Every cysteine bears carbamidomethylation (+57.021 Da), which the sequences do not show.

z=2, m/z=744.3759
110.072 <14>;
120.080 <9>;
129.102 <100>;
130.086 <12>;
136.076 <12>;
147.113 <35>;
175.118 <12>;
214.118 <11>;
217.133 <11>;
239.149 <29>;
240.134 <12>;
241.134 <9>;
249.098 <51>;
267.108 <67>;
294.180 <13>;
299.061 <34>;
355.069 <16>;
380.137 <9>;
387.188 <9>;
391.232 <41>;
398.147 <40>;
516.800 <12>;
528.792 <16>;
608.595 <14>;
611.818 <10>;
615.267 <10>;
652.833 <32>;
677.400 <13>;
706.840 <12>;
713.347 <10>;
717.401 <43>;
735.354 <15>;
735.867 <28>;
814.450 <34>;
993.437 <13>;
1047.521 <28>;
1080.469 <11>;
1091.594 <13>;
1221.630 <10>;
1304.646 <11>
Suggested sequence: EHMYIHTGKPFK
Certainty: 99%
Competing matches: none close
Mods: none; Calculated monoisotopic mass: 1486.7391 Da; Error: -1.2 ppm; Bond coverage: 7 of 11; Taxon: Homo sapiens; Observed mass: 1486.737 Da; Order not shown by the fragments: E1-H2, Y4-I5, T7-K9
Marked peaks:
y1-H2O 129.102
b2 267.108
b2-H2O 249.098
y3 391.232
b3 398.147
y1 147.113
y7 814.450
precursor-NH3²⁺ 735.867
precursor-H2O²⁺ 735.354
imm. H 110.072
y2 294.180
y6 677.400
imm. Y 136.076
y1-NH3 130.086
b9-NH3 1080.469
y10 1221.630
imm. F 120.080
b3-H2O 380.137

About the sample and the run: The sample is from Homo sapiens. Experimental condition: strain: SNU175. Proteolysis was carried out with trypsin. Precursor fragmentation: HCD.